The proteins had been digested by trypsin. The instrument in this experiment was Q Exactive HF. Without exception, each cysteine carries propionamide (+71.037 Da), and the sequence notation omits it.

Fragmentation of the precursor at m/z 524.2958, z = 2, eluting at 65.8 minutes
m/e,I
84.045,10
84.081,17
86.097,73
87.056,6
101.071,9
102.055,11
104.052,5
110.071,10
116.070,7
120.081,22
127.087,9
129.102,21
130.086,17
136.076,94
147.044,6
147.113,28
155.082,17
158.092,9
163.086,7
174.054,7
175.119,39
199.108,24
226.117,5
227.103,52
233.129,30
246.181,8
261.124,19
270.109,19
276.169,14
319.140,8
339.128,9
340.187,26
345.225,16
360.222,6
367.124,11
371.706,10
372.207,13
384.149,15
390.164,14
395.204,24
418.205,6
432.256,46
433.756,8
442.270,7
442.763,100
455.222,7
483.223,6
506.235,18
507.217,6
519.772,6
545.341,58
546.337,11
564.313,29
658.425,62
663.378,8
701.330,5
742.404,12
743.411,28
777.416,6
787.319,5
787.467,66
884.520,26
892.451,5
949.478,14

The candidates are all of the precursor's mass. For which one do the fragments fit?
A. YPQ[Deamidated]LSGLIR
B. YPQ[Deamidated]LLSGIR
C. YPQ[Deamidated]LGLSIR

B fits best. How many b and y ions does each candidate match? 8 for A, 10 for B and 8 for C.

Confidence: 99%
Ions assigned: 175.119 y1, 345.225 y3, 432.256 y4, 545.341 y5, 658.425 y6, 787.467 y7, 884.520 y8, 442.763 y8^2, 261.124 b2, 390.164 b3, 158.092 y1-17, 433.756 y8-18^2, 233.129 a2, 199.108 int. PQ[Deamidated]-28, 227.103 int. PQ[Deamidated], 340.187 int. PQ[Deamidated]L, 86.097 immonium L/I, 136.076 immonium Y